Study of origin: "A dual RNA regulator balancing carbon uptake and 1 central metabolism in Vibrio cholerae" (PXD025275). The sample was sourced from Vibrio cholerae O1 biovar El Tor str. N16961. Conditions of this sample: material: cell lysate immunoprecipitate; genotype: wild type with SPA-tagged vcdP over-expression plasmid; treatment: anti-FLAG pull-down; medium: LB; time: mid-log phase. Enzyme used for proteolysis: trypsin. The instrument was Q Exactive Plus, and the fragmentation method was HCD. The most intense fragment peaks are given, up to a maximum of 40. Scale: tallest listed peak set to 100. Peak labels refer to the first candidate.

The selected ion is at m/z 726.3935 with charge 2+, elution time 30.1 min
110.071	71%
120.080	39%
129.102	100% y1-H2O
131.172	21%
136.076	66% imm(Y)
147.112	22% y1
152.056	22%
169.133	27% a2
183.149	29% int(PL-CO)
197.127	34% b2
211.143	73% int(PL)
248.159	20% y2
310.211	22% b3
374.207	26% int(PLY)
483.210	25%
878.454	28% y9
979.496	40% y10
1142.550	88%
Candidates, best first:
1) VPLYTGGNTTSLTK (fairly high, 90%)
Mods: none | Formula: C64H106N16O22 | Cleavages seen: 6 of 13 | Species: Vibrio cholerae | Precursor neutral mass: 1450.772 Da